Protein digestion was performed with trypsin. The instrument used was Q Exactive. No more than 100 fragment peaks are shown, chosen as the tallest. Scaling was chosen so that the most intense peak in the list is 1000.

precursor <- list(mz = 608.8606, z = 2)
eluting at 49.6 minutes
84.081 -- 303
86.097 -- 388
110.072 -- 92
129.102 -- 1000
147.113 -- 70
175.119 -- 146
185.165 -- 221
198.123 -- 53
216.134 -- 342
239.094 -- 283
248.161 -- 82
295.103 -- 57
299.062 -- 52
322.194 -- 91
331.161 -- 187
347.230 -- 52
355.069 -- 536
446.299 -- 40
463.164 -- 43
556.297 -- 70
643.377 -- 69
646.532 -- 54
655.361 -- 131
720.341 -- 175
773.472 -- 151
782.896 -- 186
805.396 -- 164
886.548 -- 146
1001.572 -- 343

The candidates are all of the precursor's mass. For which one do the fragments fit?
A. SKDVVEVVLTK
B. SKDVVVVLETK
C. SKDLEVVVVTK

Candidate C. The b and y ion matches total 6 for A, 6 for B and 9 for C.

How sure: 99%
Fragment matches:
129.102 y1-H2O
86.097 immonium L/I
1001.572 y9
216.134 b2
84.081 immonium K-NH3
331.161 b3
773.472 y7
886.548 y8
248.161 y2
147.113 y1
198.123 b2-H2O
347.230 y3
446.299 y4